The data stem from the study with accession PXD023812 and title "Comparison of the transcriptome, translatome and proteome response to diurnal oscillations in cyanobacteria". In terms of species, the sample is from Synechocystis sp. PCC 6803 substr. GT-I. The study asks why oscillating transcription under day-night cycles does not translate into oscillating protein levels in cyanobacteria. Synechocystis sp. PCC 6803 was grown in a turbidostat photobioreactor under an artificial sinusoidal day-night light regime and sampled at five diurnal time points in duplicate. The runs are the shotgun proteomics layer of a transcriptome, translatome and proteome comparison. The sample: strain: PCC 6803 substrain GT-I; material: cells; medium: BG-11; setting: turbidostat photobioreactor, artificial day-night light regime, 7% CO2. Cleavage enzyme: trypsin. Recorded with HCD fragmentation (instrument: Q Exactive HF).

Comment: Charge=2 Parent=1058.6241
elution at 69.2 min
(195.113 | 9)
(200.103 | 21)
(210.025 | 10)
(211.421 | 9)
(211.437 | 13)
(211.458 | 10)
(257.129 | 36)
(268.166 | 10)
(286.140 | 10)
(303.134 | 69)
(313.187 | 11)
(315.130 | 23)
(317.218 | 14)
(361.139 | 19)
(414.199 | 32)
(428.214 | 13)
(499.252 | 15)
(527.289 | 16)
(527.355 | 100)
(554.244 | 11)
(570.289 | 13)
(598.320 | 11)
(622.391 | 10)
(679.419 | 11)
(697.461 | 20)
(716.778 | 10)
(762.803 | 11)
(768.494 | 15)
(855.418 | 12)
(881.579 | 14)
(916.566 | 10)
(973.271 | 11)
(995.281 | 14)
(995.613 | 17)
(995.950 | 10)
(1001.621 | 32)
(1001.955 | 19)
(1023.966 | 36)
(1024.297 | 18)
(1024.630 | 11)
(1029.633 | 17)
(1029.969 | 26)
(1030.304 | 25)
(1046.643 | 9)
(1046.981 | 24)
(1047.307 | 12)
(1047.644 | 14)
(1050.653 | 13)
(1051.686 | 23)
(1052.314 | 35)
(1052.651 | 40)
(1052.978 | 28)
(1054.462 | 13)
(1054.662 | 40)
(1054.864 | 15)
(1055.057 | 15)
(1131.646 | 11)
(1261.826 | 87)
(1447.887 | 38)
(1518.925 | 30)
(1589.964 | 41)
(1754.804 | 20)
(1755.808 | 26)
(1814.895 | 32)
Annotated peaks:
317.218,y3
527.355,y5
697.461,y7
768.494,y8
881.579,y9
1051.686,y11
1261.826,y13
1447.887,y15
1518.925,y16
1589.964,y17
286.140,b3
414.199,b4
598.320,b6
855.418,b9
200.103,int. AAG
268.166,int. PIG
313.187,int. AQI
315.130,int. DAQ
428.214,int. DAQI
Ranked matches: {"VDAQIAAGEPIGLLAGIPIGIK": "secure, 99%"}
Chemical formula: C97H166N24O28; Monoisotopic mass: 2115.2303 Da; Mass error: +1.6 ppm; Species: Synechocystis sp.; Observed mass: 2115.234 Da; Residues the ladder does not order: V1-A3, G8-E9, P10-I11, G12-L13, G16-I17, P18-I19, G20-K22